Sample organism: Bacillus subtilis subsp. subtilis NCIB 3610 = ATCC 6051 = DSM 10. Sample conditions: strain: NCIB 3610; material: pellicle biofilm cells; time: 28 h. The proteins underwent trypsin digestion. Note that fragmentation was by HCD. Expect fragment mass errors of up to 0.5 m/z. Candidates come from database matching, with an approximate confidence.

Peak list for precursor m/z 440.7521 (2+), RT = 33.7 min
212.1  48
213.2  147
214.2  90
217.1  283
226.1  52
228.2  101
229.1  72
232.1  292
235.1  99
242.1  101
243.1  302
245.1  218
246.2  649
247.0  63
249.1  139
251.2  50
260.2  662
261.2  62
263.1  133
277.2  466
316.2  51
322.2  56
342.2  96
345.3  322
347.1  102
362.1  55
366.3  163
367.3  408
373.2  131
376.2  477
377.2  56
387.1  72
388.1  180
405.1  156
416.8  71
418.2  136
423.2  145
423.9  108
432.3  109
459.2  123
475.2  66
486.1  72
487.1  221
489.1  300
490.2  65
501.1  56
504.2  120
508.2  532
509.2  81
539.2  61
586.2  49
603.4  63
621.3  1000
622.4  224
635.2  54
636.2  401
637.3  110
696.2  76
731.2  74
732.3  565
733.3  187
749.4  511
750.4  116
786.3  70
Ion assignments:
246.2 y(2)
345.3 y(3)
508.2 y(4)
621.3 y(5)
749.4 y(6)
260.2 b(2)
373.2 b(3)
635.2 b(5)
228.2 y(2)-H2O
603.4 y(5)-H2O
242.1 b(2)-H2O
243.1 b(2)-NH3
232.1 a(2)
509.2 y(4) isotope
622.4 y(5) isotope
750.4 y(6) isotope
Call: MQIYVVK - 99%
Molecular formula: C41H69N9O10S
Precursor mass error: +0.9 ppm
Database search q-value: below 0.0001
Stretches of unproven order: V6-K7